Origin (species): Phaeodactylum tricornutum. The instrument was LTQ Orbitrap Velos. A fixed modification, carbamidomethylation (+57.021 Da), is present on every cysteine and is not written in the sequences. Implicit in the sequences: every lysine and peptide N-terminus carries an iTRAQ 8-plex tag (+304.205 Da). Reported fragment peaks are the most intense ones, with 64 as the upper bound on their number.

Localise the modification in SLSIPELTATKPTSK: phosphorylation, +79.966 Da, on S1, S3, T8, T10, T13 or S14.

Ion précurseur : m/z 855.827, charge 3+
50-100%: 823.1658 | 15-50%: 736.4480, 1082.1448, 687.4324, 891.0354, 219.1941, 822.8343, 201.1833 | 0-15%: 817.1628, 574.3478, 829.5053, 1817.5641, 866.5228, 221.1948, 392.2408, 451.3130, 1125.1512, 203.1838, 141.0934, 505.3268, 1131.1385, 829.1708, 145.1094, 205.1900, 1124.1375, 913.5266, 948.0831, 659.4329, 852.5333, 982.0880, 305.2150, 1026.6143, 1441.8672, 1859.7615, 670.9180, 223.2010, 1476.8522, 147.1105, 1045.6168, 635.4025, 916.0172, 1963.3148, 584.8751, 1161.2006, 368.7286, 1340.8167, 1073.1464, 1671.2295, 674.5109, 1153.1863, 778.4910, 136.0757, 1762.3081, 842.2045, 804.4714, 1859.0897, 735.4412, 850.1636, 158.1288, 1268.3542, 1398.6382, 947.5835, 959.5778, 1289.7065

The modification is on S3: SLS(ph)IPELTATKPTSK. Localization to S3 is in line with b1 at 392.2408 and b2 at 505.3268; localization to S1 is not. S3, not T8, is consistent with y11^2 at 891.0354, y12^2 at 947.5835 and y8 at 1441.8672. The ion evidence from y7^2 at 670.9180, y11^2 at 891.0354 and y8 at 1441.8672 matches a modified S3 and not a modification on T10.

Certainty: 99%
Peak identities: 451.3130 (y1), 736.4480 (y4), 368.7286 (y4^2), 584.8751 (y5^2), 635.4025 (y6^2), 1340.8167 (y7), 670.9180 (y7^2), 1441.8672 (y8), 891.0354 (y11^2), 947.5835 (y12^2), 392.2408 (b1), 505.3268 (b2), 982.0880 (y13-98^2), 574.3478 (b3-98), 687.4324 (b4-98), 913.5266 (b6-98), 1026.6143 (b7-98), 866.5228 (b11-98^2), 823.1658 (parent-98^3), 850.1636 (parent-17^3), 305.2150 (tag ion), 948.0831 (y12^2+i)